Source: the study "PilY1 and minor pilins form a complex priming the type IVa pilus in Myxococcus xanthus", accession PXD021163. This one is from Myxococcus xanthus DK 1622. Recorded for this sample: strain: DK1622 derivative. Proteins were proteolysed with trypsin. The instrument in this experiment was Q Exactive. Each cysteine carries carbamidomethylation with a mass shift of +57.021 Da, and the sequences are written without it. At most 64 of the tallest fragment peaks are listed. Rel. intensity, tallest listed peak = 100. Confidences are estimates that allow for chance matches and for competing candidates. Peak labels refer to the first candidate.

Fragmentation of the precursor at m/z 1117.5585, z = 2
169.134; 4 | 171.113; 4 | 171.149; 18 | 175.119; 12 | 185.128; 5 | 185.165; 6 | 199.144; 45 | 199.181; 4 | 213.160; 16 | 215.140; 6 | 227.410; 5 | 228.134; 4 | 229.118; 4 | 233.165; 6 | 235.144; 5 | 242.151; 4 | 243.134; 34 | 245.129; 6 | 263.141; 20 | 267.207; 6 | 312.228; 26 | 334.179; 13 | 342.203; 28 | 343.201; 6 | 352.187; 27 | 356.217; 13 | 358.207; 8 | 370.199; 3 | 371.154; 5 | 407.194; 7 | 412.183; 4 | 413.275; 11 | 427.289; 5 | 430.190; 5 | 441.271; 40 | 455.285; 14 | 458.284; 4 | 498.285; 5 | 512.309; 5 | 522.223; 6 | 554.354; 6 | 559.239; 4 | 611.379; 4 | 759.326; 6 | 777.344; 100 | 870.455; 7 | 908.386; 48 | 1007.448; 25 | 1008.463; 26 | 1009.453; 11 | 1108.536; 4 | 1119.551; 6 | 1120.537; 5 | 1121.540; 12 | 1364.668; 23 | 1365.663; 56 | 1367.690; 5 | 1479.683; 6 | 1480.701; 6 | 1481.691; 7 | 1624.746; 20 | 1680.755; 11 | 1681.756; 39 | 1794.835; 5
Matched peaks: y3 +MEK at 407.194, y4 +D at 522.223, y7 +PSA at 777.344, y8 +M at 908.386, y9 +V at 1007.448, y10 +I at 1120.537, y12 +PF at 1364.668, y13 +D at 1479.683, y16 +GGS at 1680.755, b2 +VV at 199.144, b3 +L at 312.228, b4 +E at 441.271, b5 +L at 554.354, b6 +G at 611.379, b9 +GSD at 870.455, a2 at 171.149, a4 at 413.275, internal LG at 171.113, internal VL-28 at 185.165, internal VL at 213.160, internal LE-28 at 215.140, internal LGG at 228.134, internal LE at 243.134, internal PF at 245.129, internal VLE at 342.203, internal LEL at 356.217, internal PSAD at 371.154, internal VLEL at 455.285
Best candidate: VVLELGGSDPFIVMPSADMEK, probability 0.99
PTMs: none
Calculated monoisotopic mass: 2233.1010 Da
Precursor mass error: +0.6 ppm
Protein match: Aldehyde dehydrogenase family protein (MXAN_0607, Q1DEP8)
Precursor neutral mass: 2233.102 Da